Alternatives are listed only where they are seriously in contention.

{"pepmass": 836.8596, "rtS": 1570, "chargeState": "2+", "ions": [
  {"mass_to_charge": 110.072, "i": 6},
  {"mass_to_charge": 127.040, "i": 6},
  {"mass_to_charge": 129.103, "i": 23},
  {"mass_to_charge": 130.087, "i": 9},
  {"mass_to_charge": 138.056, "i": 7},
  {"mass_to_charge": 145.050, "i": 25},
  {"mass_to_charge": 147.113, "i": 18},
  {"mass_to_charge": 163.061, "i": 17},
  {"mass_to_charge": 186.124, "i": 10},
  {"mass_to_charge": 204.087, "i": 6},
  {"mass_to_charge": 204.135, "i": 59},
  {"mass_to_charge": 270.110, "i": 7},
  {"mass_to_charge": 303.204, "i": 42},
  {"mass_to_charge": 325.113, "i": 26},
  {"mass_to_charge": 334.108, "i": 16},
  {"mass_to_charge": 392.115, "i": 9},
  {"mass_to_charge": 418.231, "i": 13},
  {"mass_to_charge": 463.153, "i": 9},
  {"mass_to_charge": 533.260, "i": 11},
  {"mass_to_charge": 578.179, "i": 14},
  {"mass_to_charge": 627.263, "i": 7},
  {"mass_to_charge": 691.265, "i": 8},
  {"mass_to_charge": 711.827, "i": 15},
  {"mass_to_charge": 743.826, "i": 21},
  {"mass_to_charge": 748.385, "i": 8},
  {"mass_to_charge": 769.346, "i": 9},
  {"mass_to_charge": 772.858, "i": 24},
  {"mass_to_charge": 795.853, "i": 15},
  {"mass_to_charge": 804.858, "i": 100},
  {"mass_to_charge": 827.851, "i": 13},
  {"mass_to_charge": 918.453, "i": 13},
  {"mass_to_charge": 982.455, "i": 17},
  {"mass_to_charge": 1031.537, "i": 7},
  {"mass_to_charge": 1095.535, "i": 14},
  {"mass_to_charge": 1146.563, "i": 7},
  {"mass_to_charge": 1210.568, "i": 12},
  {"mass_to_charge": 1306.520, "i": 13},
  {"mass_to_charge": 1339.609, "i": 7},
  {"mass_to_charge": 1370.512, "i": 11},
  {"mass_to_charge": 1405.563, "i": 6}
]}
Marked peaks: y1-18 at 129.103; y1-17 at 130.087; y1 at 147.113; y2-18 at 186.124; y2 at 204.135; b3-64 at 270.110; y3 at 303.204; b3 at 334.108; internal-DM[+15.9949]E at 392.115; y4 at 418.231; b4 at 463.153; y5 at 533.260; b5 at 578.179; b6-64 at 627.263; b6 at 691.265; y13-64^2 at 711.827; y13^2 at 743.826; y7 at 748.385; precursor-64^2 at 804.858; precursor-18^2 at 827.851; y9-64 at 918.453; y9 at 982.455; y10-64 at 1031.537; y10 at 1095.535; y11-64 at 1146.563; y11 at 1210.568; b12-64 at 1306.520; y12 at 1339.609; b12 at 1370.512
Top hit: ADM[+15.9949]EDLM[+15.9949]SSKDDVGK
Reliability: 0.99
Mods: oxidation on M3 and oxidation on M7 | Chemical formula: C65H109N17O30S2 | Precursor mass error: +4.7 ppm | Explained intensity: 78% | Bonds covered: 11 of 14 | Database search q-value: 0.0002 | Taxon: Homo sapiens | Observed mass: 1671.705 Da | Order taken from the database: A1-D2, M7-S8, S9-K10

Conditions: The sample was obtained from Homo sapiens. Digestion of the proteins employed trypsin. Instrument = Q Exactive; fragmentation = HCD.